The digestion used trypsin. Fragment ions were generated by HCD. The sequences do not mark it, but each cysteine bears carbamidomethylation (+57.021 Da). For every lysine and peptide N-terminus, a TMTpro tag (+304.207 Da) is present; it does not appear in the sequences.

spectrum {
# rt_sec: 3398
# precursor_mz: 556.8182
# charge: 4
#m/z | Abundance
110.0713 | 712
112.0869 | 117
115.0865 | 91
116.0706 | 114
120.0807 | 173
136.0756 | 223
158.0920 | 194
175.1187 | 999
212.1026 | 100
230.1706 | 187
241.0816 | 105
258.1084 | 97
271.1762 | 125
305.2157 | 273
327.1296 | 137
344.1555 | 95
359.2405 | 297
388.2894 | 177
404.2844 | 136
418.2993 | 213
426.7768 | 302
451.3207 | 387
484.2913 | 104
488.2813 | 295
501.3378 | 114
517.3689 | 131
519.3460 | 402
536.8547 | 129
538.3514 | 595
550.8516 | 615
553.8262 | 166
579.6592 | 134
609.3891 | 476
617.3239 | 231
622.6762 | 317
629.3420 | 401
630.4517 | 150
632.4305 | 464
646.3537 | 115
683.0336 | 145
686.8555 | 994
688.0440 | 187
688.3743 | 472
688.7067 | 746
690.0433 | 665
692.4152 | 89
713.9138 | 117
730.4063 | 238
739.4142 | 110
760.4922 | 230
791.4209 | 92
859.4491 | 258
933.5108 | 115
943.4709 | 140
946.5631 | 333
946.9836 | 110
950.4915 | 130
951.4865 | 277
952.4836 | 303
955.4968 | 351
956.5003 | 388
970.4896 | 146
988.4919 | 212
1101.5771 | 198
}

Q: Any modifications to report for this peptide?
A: No reportable modification.

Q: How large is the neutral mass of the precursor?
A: It comes to 2223.244 Da, via (m/z − 1.00728) × 4.

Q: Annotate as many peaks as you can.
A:
y1 +R	175.12
y3 +AL	359.24
y4 +E	488.28
y5 +E	617.32
y6 +L	730.41
y7 +E	859.45
y8 +E	988.49
y9 +I	1101.58
y10++ +R	629.34
y11++ +D	686.86
b2++ +KD	426.78
b3++ +D	484.29
b9+++	579.66
b10++ +E	933.51
b10+++	622.68
b11+++ +A	646.35
y1-NH3	158.09
y2-NH3	271.18
y8-H2O	970.49
b4-NH3++	553.83
b7-NH3++	739.41
imm R-NH3	112.09
tag ion	305.22

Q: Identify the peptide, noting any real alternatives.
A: KDDRIEELEEALR
Match probability: 0.99
Lower-ranked matches: none in contention

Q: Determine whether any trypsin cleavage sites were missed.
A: Cleavage was missed after K1 and R4, for a total of 2.

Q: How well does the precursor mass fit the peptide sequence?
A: Theoretical m/z = 556.8162, thus error = +3.6 ppm.

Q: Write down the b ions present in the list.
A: b2, b3, b9, b10 and b11.